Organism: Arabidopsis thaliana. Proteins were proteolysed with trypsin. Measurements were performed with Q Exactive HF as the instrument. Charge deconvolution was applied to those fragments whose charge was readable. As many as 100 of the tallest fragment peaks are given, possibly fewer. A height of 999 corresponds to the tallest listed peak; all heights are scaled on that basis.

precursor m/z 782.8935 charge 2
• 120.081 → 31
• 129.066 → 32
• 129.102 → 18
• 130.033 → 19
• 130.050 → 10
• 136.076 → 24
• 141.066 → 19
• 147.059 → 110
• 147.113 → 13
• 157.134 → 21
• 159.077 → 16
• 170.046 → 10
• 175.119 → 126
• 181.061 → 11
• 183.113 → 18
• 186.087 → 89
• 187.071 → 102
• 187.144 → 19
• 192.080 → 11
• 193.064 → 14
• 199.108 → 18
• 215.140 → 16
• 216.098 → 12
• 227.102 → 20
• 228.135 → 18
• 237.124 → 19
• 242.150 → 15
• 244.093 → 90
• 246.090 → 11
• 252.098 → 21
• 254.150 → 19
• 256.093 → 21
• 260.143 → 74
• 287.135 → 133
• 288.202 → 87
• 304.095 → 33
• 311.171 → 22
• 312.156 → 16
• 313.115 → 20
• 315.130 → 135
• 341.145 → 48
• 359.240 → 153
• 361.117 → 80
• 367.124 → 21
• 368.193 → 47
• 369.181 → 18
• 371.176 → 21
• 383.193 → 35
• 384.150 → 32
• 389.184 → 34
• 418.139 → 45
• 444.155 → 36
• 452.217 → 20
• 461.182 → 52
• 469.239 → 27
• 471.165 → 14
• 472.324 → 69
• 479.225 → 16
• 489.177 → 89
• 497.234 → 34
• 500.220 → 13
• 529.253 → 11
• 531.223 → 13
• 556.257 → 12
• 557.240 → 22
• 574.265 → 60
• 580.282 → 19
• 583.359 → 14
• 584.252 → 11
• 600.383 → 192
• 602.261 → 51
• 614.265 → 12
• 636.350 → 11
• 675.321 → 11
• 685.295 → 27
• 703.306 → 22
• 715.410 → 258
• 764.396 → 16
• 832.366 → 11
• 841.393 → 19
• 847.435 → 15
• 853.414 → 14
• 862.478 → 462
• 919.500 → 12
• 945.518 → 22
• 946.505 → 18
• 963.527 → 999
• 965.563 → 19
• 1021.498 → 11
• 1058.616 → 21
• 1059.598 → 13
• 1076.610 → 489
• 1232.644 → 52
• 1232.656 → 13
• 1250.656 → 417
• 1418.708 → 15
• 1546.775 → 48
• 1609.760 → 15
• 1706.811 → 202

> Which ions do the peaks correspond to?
[(175.119, "y1"), (288.202, "y2"), (359.240, "y3"), (472.324, "y4"), (600.383, "y5"), (715.410, "y6"), (862.478, "y7"), (963.527, "y8"), (1076.610, "y9"), (1250.656, "y10"), (129.066, "b2"), (186.087, "b3"), (315.130, "b4"), (489.177, "b5"), (602.261, "b6"), (703.306, "b7"), (583.359, "y5-NH3"), (945.518, "y8-H2O"), (946.505, "y8-NH3"), (1232.644, "y10-H2O"), (1418.708, "y12-H2O"), (471.165, "b5-H2O"), (584.252, "b6-H2O"), (685.295, "b7-H2O"), (832.366, "b8-H2O"), (287.135, "a4"), (461.182, "a5"), (574.265, "a6"), (159.077, "internal GE-CO"), (187.071, "internal GE"), (187.144, "internal LT-CO"), (215.140, "internal LT"), (216.098, "internal DQ-CO"), (242.150, "internal QL"), (244.093, "internal DQ"), (304.095, "internal EC[+71.0371]"), (361.117, "internal GEC[+71.0371]"), (371.176, "internal C[+71.0371]LT-H2O"), (389.184, "internal C[+71.0371]LT"), (418.139, "internal GGEC[+71.0371]"), (120.081, "immonium F")]

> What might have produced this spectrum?
AGGEC[+71.0371]LTFDQLALR
Confidence: high

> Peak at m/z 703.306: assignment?
The signal at m/z 703.306 is annotated b7: the first 7 residues (AGGECLT), charge 1+.

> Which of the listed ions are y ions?
y1, y2, y3, y4, y5, y6, y7, y8, y9 and y10.

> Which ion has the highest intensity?
m/z 963.527 = y8; the last 8 residues (TFDQLALR), charge 1+.

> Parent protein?
Large ribosomal subunit protein eL18y (RPL18B, P42791), residues 115 to 128; it is shared, with other genes numbering 4.